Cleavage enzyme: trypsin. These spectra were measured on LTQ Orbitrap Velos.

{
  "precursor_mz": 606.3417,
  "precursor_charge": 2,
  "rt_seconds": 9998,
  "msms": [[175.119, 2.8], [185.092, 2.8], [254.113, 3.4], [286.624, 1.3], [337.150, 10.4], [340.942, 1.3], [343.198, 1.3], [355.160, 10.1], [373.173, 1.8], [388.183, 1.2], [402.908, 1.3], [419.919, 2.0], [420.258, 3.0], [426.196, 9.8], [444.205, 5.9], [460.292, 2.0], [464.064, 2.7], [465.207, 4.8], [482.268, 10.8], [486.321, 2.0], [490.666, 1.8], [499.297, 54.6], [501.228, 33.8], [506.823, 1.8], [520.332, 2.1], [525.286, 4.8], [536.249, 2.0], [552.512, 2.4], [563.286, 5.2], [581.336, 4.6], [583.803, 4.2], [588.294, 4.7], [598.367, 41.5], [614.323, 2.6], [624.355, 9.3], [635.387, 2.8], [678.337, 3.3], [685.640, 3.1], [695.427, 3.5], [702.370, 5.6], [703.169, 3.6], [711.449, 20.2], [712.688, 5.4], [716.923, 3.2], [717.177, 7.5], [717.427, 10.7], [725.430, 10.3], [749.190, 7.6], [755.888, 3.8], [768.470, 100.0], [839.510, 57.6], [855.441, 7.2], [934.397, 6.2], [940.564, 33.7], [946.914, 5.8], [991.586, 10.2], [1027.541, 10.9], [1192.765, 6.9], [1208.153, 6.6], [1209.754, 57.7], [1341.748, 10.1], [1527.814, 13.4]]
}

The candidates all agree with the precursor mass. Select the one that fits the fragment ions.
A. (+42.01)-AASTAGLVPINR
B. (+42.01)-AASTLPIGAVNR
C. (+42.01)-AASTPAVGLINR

A fits best. Match counts for b and y ions: 12 for A, 6 for B and 6 for C.

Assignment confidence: 0.99
Fragment ions:
768.47  y7
839.51  y8
499.30  y4
598.37  y5
501.23  b6
940.56  y9
711.45  y6
482.27  y4-NH3
355.16  b4-H2O
426.20  b5-H2O
444.21  b5
581.34  y5-NH3
254.11  b3-H2O
420.26  y8++
185.09  b2
175.12  y1
373.17  b4
343.20  int TAGL